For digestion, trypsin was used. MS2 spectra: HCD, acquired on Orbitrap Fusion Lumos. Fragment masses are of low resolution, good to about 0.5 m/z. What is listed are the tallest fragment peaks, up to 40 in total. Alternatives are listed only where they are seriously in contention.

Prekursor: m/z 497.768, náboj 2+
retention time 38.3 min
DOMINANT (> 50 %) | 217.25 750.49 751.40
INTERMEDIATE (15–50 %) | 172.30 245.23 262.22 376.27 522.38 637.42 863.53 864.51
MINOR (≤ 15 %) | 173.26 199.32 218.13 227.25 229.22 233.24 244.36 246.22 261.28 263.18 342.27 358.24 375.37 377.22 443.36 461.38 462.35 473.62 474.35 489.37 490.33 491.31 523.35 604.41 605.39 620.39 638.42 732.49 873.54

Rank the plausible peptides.
MILDFIDK
Est. probability: 99%

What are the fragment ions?
217.25 (a2), 227.25 (b2-H2O), 244.36 (y2-H2O), 245.23 (b2), 262.22 (y2), 375.37 (y3), 522.38 (y4), 523.35 (y4 isotope), 637.42 (y5), 638.42 (y5 isotope), 732.49 (y6-H2O), 750.49 (y6), 751.40 (y6 isotope), 863.53 (y7), 864.51 (y7 isotope)

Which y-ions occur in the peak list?
y2, y3, y4, y5, y6 and y7.